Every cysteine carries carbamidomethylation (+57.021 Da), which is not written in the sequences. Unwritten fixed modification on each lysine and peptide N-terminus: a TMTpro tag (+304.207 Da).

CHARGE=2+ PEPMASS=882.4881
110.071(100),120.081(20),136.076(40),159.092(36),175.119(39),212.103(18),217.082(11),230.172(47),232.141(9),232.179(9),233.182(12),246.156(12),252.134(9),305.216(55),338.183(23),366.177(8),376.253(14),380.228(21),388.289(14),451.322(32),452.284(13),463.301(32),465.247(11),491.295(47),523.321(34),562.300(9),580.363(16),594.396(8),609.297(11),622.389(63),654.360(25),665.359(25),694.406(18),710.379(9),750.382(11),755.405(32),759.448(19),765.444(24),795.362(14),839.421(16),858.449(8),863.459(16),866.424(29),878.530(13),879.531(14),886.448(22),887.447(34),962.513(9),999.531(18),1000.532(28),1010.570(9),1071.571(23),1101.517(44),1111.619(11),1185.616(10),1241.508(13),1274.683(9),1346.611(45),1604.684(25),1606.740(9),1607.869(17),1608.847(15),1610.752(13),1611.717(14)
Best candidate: WYTMLANEK
Assignment confidence: 99%
Lower-ranked matches: none
Molecular formula: C69[13C]14H128N14[15N]4O21S; Calculated mass: 1762.9573 Da; Precursor mass error: +2.5 ppm; Share of listed intensity explained: 31%; Backbone bonds with an ion: 8 of 8; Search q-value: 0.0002; Taxon: Homo sapiens; Neutral mass: 1762.962 Da
Fragment annotation: Imm-Y 136.076 | Imm-W 159.092 | intact tag 305.216 | y1 451.322 | a1 463.301 | b1 491.295 | y2 580.363 | b2 654.360 | y3 694.406 | b3 755.405 | y4 765.444 | a4 858.449 | y5 878.530 | y5+i 879.531 | b4 886.448 | b5 999.531

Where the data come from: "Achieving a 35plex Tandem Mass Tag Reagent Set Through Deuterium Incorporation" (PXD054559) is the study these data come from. The material is from Homo sapiens. Sample details: material: cells. Cleaved with trypsin. How were the ions fragmented? By HCD.